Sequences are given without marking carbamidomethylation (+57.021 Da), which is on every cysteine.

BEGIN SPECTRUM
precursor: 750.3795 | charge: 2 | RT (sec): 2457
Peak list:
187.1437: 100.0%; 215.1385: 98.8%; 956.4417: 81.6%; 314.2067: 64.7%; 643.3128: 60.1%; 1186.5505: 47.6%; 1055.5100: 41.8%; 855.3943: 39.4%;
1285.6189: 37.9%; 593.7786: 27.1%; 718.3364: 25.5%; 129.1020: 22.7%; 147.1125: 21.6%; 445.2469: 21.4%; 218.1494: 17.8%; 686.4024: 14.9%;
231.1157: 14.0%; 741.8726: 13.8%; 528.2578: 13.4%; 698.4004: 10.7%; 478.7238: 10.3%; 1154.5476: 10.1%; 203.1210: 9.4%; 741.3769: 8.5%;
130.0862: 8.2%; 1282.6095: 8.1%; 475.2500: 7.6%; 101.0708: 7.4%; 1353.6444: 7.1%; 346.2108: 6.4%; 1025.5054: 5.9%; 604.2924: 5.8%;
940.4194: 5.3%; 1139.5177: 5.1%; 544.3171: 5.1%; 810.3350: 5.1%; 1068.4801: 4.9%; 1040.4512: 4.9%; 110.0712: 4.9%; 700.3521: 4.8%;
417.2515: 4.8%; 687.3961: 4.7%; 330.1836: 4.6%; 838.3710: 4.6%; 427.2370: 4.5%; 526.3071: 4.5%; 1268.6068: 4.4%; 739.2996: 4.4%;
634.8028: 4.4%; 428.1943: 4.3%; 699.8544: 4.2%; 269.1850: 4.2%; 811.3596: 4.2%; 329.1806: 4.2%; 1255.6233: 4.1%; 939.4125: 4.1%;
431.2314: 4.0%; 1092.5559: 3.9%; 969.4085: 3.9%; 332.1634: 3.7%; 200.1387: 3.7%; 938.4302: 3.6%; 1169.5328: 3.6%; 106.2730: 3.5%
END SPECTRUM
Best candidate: TIVMVTHNEEQAK
Certainty: 99%
Close rivals: none
Modified residues: none
Molecular formula: C63H106N18O22S
Mass error: -0.4 ppm
Explained intensity: 91%
Bonds covered: 12 of 12
Observed mass: 1498.744 Da
Peaks accounted for: a2 (187.1437), b2 (215.1385), y8 (956.4417), b3 (314.2067), y11++ (643.3128), y10 (1186.5505), y9 (1055.5100), y7 (855.3943), y11 (1285.6189), y10++ (593.7786), y6 (718.3364), y1-H2O (129.1020), y1 (147.1125), b4 (445.2469), y2 (218.1494), int(VM) (231.1157), precursor-H2O++ isotope (741.8726), y9++ (528.2578), y8++ (478.7238), b10 (1154.5476), int(VM-CO) (203.1210), precursor-H2O++ (741.3769), y1-NH3 (130.0862), b11 (1282.6095), y4 (475.2500), imm(Q) (101.0708), b12 (1353.6444), y3 (346.2108), b9 (1025.5054), y5 (604.2924), b5 (544.3171), imm(H) (110.0712), y12++ isotope (700.3521), a4 (417.2515), int(VMV) (330.1836), y7-NH3 (838.3710), b4-H2O (427.2370), b5-H2O (526.3071), y11-NH3++ (634.8028), y12++ (699.8544), y3-NH3 (329.1806), y8-NH3 (939.4125), int(VMVT) (431.2314), int(MVT) (332.1634), y2-H2O (200.1387), y8-H2O (938.4302), y10-NH3 (1169.5328)

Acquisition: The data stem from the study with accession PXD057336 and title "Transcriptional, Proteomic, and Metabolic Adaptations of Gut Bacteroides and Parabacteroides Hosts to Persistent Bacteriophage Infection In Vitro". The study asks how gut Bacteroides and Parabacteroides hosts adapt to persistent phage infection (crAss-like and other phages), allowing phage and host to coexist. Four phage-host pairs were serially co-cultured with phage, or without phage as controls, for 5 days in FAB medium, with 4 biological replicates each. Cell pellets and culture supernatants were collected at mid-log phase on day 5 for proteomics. Protease for the digest: trypsin. Instrument used: Orbitrap Exploris 480. Fragmentation used: HCD.